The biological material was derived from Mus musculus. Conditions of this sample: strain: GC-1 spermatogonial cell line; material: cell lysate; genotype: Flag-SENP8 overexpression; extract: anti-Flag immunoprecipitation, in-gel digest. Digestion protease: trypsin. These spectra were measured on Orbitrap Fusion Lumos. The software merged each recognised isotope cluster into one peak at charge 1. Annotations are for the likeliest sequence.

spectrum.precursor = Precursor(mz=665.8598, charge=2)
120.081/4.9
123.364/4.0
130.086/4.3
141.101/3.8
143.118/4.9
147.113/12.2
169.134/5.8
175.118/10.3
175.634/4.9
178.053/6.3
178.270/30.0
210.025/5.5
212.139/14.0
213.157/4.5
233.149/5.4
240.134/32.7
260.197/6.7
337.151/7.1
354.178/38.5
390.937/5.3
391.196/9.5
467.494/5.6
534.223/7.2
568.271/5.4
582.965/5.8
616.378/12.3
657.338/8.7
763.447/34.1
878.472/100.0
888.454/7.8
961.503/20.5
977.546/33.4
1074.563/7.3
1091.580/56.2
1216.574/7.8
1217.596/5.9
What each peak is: y(1) +R at 175.118, y(5) at 616.378, y(6) +F at 763.447, y(7) +D at 878.472, y(8) +V at 977.546, y(9) +N at 1091.580, b(2) +[Delta:H(2)C(2)]-VN at 240.134, b(3) +N at 354.178, b(5) +VD at 568.271, y(9)-NH3 at 1074.563, b(3)-NH3 at 337.151, a(2) at 212.139, p-NH3++ at 657.338, immonium F at 120.081
Leading candidate: [Delta:H(2)C(2)]-VNNVDFTNIIR (80%); else something unlisted (20%)
Observed mass: 1329.705 Da